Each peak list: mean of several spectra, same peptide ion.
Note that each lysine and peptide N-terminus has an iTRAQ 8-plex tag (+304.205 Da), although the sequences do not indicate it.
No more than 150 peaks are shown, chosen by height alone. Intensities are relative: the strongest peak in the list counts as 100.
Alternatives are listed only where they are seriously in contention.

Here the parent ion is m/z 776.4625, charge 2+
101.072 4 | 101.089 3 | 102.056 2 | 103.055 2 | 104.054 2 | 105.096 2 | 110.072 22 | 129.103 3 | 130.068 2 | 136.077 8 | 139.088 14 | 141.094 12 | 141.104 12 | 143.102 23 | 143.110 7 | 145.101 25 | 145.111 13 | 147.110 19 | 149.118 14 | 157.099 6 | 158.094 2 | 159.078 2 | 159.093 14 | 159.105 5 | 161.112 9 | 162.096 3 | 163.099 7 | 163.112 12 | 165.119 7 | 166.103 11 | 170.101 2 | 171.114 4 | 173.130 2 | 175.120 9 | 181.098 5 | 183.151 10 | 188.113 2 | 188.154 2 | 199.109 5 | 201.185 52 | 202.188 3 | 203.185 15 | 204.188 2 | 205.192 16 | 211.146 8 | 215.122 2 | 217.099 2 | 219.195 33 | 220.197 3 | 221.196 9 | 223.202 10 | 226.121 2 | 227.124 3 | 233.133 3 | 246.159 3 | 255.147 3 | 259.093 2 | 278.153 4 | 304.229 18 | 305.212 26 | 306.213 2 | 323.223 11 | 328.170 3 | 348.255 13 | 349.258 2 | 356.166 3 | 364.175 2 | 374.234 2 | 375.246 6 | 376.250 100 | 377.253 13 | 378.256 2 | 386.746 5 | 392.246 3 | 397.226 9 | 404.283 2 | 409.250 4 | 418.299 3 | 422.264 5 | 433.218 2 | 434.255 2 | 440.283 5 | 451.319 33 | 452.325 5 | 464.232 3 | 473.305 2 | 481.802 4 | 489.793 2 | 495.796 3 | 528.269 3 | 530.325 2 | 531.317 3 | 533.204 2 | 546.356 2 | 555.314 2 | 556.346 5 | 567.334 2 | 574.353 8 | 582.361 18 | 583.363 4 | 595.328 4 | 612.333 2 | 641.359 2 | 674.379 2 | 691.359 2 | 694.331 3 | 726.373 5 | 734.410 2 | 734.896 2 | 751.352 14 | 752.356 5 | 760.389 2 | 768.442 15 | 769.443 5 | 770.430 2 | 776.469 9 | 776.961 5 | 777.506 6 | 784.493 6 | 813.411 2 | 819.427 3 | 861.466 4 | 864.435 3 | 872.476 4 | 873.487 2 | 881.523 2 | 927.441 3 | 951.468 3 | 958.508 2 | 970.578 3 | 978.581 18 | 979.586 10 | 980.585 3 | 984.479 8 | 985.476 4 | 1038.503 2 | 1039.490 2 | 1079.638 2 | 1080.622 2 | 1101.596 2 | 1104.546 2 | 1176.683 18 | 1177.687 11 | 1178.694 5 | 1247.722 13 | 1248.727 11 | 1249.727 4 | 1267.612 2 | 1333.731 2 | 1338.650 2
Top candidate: APTPLWMK
Estimated probability: 99%
Modifications: only the fixed ones
Theoretical neutral mass: 1550.9104 Da
Bonds covered: 7 of 7
Order not shown by the fragments: none
Marked peaks: 376.250 [b1+]; 451.319 [y1+]; 305.212 [intact tag]; 582.361 [y2+]; 978.581 [y5+]; 1176.683 [y7+]; 768.442 [y3+]; 159.093 [imm W]; 348.255 [a1+]; 377.253 [b1+ isotope]; 1177.687 [y7+ isotope]; 979.586 [y5+ isotope]; 776.469 [precursor++]; 397.226 [internal-PLW]; 574.353 [b3+]; 784.493 [b5+]; 769.443 [y3+ isotope]; 556.346 [b3-H2O+]; 452.325 [y1+ isotope]; 776.961 [precursor++ isotope]; 726.373 [internal-PTPLWM]; 1178.694 [y7+ 2nd isotope]; 583.363 [y2+ isotope]; 409.250 [internal-PTPL]; 595.328 [internal-PTPLW]; 531.317 [y6-H2O++]; 528.269 [internal-PLWM]; 970.578 [b6+]; 980.585 [y5+ 2nd isotope]; 104.054 [imm M]; 1079.638 [y6+]; 306.213 [intact tag isotope]; 489.793 [y5++]; 349.258 [a1+ isotope]; 473.305 [b2+]; 546.356 [a3+]; 881.523 [y4+]; 378.256 [b1+ 2nd isotope]

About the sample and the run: In terms of species, the sample is from Escherichia coli. Fragmented by HCD.